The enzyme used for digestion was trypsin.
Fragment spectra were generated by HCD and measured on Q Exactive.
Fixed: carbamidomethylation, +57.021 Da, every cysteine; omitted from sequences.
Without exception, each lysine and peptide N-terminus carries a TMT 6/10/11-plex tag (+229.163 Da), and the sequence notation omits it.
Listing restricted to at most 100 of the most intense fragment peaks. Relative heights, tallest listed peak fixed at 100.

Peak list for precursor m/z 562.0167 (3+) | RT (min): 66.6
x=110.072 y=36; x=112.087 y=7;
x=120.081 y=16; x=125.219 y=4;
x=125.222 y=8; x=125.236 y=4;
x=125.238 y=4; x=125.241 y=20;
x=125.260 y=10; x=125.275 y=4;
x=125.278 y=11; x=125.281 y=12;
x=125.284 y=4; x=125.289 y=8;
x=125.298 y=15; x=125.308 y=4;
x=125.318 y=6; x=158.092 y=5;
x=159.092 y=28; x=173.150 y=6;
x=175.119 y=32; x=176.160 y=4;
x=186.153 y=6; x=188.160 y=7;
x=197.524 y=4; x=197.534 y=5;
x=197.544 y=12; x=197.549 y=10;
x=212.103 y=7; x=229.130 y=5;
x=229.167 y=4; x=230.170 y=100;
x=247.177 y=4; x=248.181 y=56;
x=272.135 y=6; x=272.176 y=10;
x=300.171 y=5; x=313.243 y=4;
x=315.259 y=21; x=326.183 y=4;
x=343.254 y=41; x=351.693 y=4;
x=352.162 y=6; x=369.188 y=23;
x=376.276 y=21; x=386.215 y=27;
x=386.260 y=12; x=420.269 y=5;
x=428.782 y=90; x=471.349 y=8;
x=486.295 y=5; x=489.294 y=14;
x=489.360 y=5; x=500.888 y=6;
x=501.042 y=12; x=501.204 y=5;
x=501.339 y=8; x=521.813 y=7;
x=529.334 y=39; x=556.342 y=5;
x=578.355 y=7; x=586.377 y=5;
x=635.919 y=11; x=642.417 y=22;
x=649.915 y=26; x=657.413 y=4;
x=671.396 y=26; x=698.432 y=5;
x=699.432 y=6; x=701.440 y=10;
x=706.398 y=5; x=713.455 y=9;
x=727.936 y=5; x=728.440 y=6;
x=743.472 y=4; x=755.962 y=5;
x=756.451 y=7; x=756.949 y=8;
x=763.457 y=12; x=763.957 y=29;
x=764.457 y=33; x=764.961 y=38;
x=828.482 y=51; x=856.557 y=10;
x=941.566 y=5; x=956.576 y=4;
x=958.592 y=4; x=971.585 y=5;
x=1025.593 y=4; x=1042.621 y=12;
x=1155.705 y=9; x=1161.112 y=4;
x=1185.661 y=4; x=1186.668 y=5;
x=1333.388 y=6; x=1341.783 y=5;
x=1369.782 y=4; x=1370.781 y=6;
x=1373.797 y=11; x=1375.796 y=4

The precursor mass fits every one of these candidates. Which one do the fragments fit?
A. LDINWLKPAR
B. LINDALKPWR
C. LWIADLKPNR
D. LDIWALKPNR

C, which is LWIADLKPNR. Number of matched b and y ions: 4 for A, 5 for B, 20 for C and 12 for D.

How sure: 99%
Ions assigned:
mz,ion
230.170,intact tag
428.782,y5²⁺
828.482,b5
343.254,b1
529.334,b2
175.119,y1
159.092,immonium W
386.215,y3
671.396,y9²⁺
649.915,b7²⁺
369.188,y3-NH3
642.417,b3
315.259,a1
1042.621,y7
272.176,int(WI-CO)
856.557,y5
1155.705,y8
713.455,b4
501.339,a2
471.349,int(LK)
212.103,int(PN)
578.355,y8²⁺
521.813,y7²⁺
112.087,immonium R-NH3
272.135,y2-NH3
556.342,precursor-NH3³⁺
971.585,y6
941.566,b6
486.295,y6²⁺
1341.783,y9
420.269,y5-NH3²⁺
158.092,y1-NH3
586.377,int(DLK)
300.171,int(WI)
657.413,int(ADLK)
743.472,y4
1025.593,y7-NH3